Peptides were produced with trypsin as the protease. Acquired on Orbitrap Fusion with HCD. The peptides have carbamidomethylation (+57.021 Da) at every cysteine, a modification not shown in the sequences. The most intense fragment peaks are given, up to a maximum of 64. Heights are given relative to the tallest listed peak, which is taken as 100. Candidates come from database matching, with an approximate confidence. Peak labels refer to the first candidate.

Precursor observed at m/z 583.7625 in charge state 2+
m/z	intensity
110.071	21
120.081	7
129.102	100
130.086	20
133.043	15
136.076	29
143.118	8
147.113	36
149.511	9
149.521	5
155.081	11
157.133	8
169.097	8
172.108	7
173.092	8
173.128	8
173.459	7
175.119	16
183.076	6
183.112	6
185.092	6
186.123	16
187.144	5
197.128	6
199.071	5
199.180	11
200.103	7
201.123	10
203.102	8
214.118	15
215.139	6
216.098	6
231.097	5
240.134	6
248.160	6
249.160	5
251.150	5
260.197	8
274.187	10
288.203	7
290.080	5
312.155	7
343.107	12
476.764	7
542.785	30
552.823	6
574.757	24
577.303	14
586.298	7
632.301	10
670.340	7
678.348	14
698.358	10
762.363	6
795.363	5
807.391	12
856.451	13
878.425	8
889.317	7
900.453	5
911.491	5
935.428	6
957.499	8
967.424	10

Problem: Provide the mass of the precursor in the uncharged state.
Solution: The m/z less the proton mass (1.00728), all multiplied by 2, is 1165.510 Da.

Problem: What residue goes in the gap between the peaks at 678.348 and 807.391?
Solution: Between the peaks lies a gap of 129.043, matching glutamate (E), for which the residue mass is 129.043.

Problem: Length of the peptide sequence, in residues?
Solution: 10 residues long.

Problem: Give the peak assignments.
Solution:
y1-H2O	129.102
y1	147.113
parent-H2O++	574.757
y1-NH3	130.086
immonium C(cam)	133.043
y5	577.303
y6	678.348
y7	807.391
b3-NH3	343.107
y8	967.424
y2	260.197
b2	200.103
b8-H2O	889.317
a2	172.108
b2-NH3	183.076

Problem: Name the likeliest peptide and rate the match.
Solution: QACETGEMIK, 99%

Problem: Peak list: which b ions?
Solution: b2.

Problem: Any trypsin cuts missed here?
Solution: Missed cleavages: none.

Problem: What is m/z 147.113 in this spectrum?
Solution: m/z 147.113 is labelled y1, which refers to the last residue (K), charge 1+.

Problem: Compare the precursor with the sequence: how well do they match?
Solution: Expected m/z 583.7626; deviation -0.3 ppm.